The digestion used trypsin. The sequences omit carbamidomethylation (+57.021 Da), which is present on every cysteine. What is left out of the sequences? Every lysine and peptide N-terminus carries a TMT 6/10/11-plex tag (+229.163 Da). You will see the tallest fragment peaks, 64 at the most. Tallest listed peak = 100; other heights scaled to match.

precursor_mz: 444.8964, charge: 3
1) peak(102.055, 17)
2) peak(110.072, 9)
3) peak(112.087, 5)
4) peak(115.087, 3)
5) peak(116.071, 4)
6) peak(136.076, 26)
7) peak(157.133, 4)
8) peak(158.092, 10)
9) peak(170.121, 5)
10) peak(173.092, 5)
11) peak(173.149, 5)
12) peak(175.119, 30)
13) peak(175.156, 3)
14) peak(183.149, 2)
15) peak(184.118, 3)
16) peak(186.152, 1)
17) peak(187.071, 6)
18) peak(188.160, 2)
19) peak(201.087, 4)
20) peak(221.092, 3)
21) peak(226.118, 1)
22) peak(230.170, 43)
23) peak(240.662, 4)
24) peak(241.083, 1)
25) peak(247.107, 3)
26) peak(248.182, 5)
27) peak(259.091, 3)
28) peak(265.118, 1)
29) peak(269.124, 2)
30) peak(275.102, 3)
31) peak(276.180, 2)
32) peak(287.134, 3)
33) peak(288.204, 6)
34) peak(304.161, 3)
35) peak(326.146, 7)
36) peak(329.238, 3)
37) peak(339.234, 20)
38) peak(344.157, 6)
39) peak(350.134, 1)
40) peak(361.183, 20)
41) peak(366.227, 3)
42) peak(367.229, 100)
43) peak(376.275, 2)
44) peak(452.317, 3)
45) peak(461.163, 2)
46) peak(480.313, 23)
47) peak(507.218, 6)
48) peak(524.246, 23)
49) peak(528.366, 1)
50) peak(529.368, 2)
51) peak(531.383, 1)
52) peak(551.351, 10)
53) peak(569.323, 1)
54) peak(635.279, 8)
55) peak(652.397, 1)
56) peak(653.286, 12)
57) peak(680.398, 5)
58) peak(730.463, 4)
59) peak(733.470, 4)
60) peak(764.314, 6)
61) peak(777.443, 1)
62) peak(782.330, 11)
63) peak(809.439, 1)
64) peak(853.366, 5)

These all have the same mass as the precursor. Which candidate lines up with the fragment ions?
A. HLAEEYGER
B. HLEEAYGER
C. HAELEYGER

Choose A, HLAEEYGER.

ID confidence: 99%
Identified fragments:
ion	m/z
y1	175.12
y2	304.16
y3	361.18
y4	524.25
y5	653.29
y6	782.33
y7	853.37
b1	367.23
b1^2	184.12
b2	480.31
b2^2	240.66
b3	551.35
b3^2	276.18
b4	680.40
b5	809.44
y1-NH3	158.09
y2-NH3	287.13
y3-NH3	344.16
y4-NH3	507.22
y5-H2O	635.28
y6-H2O	764.31
a1	339.23
a2	452.32
a4	652.40
internal-AE-CO	173.09
internal-GE	187.07
internal-AE	201.09
internal-YG	221.09
internal-EE-H2O	241.08
internal-EE	259.09
internal-EYG	350.13
imm(E)	102.06
imm(H)	110.07
imm(R-NH3)	112.09
imm(Y)	136.08
intact tag	230.17